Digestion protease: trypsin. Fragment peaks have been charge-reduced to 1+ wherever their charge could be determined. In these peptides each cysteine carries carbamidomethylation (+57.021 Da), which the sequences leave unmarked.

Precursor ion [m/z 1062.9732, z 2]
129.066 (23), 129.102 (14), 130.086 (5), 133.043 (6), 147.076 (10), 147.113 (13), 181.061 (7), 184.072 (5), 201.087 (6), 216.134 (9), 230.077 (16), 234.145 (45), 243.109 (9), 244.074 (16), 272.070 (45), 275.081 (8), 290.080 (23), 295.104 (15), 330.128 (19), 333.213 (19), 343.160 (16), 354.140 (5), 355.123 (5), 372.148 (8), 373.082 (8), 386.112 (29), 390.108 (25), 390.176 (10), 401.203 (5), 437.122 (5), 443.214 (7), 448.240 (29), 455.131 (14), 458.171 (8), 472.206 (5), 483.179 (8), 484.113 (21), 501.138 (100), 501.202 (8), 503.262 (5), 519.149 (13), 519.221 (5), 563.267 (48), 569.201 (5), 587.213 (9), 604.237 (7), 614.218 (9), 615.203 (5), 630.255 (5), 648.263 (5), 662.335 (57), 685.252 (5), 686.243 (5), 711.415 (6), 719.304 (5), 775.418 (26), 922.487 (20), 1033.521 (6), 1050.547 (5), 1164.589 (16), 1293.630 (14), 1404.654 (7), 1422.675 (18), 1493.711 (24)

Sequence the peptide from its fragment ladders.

The precursor at m/z 1062.9732, charge 2+, has a neutral mass of 2123.932 Da.

The y-ion series, read from the C-terminus, with a start of 19.018 (water plus a proton):
y1 147.113: +128.095 = K
y2 234.145: +87.032 = S
y3 333.213: +99.068 = V
y4 448.240: +115.027 = D
y5 563.267: +115.027 = D
y6 662.335: +99.068 = V
y7 775.418: +113.083 = L/I
y8 922.487: +147.069 = F
y9 1050.547: +128.060 = Q
y10 1164.589: +114.042 = N
y11 1293.630: +129.041 = E
y12 1422.675: +129.045 = E
y13 1493.711: +71.036 = A
What remains between the final y ion and the whole peptide (MH+)? 631.23 = a gap that this step does not resolve

b-ion series, N-terminus onward, starting at 1.007 (a proton):
b2 290.080: +289.073 = a gap (could be C(+57.02) + E, in either order)
b4 519.149: +229.069 = a gap (could be D + N, in either order)

Joining the ladders at b 519.149 and y 1493.711: 113.09 = L/I

Together the steps give {289.073}{229.069}LAEENQFLVDDVSK, with each open stretch written as its mass. Mass does not tell L from I, so L stands for either.

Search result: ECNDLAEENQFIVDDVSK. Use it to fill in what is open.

Gap 289.073 -> EC[Carbamidomethyl] (289.073)
Gap 229.069 -> ND (229.070)
Whole peptide: calculated 2123.932 Da, measured 2123.932.

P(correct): 0.99
Assigned peaks:
mz,ion
147.113,y1
234.145,y2
333.213,y3
448.240,y4
563.267,y5
662.335,y6
775.418,y7
922.487,y8
1050.547,y9
1164.589,y10
1293.630,y11
1422.675,y12
1493.711,y13
290.080,b2
519.149,b4
129.102,y1-18
130.086,y1-17
216.134,y2-18
1033.521,y9-17
1404.654,y12-18
272.070,b2-18
386.112,b3-18
501.138,b4-18
614.218,b5-18
615.203,b5-17
686.243,b6-17
201.087,internal-AE
230.077,internal-ND
243.109,internal-NQ
275.081,internal-CN
330.128,internal-AEE
343.160,internal-NDL
354.140,internal-ENQ-18
372.148,internal-ENQ
390.108,internal-CND
390.176,internal-NQF
443.214,internal-LAEE
503.262,internal-NQFI
519.221,internal-ENQF
133.043,imm C(cam)